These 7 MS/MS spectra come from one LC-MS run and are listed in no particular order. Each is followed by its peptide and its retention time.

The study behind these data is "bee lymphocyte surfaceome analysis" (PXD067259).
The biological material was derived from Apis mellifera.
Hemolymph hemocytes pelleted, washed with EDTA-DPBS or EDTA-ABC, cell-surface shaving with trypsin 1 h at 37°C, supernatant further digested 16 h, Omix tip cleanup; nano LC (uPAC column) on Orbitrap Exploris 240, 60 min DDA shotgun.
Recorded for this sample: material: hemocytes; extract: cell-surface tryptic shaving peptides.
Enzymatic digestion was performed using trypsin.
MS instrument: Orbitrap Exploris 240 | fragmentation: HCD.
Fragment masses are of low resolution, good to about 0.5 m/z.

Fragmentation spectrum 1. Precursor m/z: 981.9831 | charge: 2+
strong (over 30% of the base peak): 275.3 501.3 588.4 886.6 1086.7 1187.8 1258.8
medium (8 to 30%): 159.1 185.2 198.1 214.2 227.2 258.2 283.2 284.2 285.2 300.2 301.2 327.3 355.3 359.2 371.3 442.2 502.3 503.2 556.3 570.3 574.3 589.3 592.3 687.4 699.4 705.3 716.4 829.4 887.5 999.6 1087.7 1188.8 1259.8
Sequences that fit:
1. ASGSSSDLATSLGLQSPEGAK | confident, 99%
Fragment ions: 275.3: y3; 501.3: y5; 588.4: y6; 716.4: y7; 829.4: y8; 886.6: y9; 999.6: y10; 1086.7: y11; 1187.8: y12; 1258.8: y13; 159.1: b2; 592.3: b7; 705.3: b8; 258.2: y3-NH3; 570.3: y6-H2O; 699.4: y7-NH3; 198.1: b3-H2O; 574.3: b7-H2O; 687.4: b8-H2O; 502.3: y5 isotope; 589.3: y6 isotope; 887.5: y9 isotope; 1087.7: y11 isotope; 1188.8: y12 isotope; 1259.8: y13 isotope
tR = 30.3 min

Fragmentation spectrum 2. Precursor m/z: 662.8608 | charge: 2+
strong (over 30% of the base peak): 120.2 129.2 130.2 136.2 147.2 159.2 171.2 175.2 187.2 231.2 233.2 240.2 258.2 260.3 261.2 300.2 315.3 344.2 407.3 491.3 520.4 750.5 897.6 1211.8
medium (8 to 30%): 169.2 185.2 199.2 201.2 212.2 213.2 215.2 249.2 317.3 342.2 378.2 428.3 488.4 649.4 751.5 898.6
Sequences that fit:
1. IGEQFTEIFIK | confident, 99%
Fragment ions: 147.2: y1; 260.3: y2; 407.3: y3; 520.4: y4; 649.4: y5; 750.5: y6; 897.6: y7; 1211.8: y10; 171.2: b2; 300.2: b3; 428.3: b4; 129.2: y1-H2O; 120.2: imm(F); 751.5: y6 isotope; 898.6: y7 isotope
tR = 45.4 min

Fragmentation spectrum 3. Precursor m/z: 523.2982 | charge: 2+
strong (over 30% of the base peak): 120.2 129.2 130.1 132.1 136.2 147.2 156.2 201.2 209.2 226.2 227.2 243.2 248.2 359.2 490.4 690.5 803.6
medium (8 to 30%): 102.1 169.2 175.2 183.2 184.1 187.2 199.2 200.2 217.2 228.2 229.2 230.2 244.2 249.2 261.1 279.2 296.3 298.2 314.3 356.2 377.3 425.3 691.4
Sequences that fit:
1. NQISLLETK | confident, 99%
Fragment ions: 147.2: y1; 248.2: y2; 377.3: y3; 490.4: y4; 690.5: y6; 803.6: y7; 243.2: b2; 356.2: b3; 129.2: y1-H2O; 230.2: y2-H2O; 226.2: b2-NH3; 425.3: b4-H2O; 691.4: y6 isotope
tR = 21.3 min

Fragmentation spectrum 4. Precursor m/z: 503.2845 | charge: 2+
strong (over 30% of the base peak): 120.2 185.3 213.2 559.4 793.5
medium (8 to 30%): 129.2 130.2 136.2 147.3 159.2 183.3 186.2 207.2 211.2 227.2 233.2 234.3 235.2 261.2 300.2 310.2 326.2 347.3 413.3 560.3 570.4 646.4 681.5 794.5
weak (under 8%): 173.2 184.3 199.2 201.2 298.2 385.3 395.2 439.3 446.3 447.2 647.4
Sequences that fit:
1. VIFSPDLSK | confident, 99%
Fragment ions: 147.3: y1; 234.3: y2; 347.3: y3; 559.4: y5; 646.4: y6; 793.5: y7; 213.2: b2; 129.2: y1-H2O; 185.3: a2; 120.2: imm(F); 560.3: y5 isotope; 647.4: y6 isotope
tR = 25.3 min

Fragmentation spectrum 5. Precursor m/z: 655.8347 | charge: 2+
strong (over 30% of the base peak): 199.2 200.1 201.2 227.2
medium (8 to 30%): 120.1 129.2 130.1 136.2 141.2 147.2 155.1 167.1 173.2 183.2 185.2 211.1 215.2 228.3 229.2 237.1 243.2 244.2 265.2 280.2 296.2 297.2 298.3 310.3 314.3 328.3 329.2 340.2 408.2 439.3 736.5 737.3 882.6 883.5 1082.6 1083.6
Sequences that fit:
1. NIEAFPSLYEK | confident, 99%
Fragment ions: 147.2: y1; 439.3: y3; 736.5: y6; 883.5: y7; 1083.6: y9; 228.3: b2; 129.2: y1-H2O; 211.1: b2-NH3; 340.2: b3-NH3; 200.1: a2; 329.2: a3; 120.1: imm(F); 136.2: imm(Y); 737.3: y6 isotope
tR = 33.4 min

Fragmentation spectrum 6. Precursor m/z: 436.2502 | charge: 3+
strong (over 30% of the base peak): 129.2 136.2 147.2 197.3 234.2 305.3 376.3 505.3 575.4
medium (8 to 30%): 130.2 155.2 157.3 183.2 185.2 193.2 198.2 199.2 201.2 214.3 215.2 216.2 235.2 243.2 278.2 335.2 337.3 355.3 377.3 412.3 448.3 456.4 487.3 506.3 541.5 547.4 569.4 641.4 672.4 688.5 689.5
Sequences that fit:
1. KILGYNLEAASK | confident, 99%
Fragment ions: 147.2: y1; 234.2: y2; 305.3: y3; 376.3: y4; 505.3: y5; 448.3: y8^2+; 355.3: b3; 412.3: b4; 575.4: b5; 129.2: y1-H2O; 216.2: y2-H2O; 487.3: y5-H2O; 337.3: b3-H2O; 214.3: a2; 547.4: a5; 136.2: imm(Y); 377.3: y4 isotope; 506.3: y5 isotope
tR = 21.2 min

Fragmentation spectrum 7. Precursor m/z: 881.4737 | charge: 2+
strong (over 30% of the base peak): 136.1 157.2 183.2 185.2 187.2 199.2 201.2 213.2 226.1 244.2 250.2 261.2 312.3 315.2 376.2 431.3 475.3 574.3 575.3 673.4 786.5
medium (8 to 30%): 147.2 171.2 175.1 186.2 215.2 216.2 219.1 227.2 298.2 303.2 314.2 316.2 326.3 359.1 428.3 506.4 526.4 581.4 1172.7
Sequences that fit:
1. IAENYGNTLLVVVDNK | confident, 99%
Fragment ions: 147.2: y1; 261.2: y2; 376.2: y3; 475.3: y4; 673.4: y6; 786.5: y7; 185.2: b2; 314.2: b3; 428.3: b4; 359.1: y3-NH3; 157.2: a2; 574.3: y5 or b5-NH3; 136.1: imm(Y)
tR = 40.8 min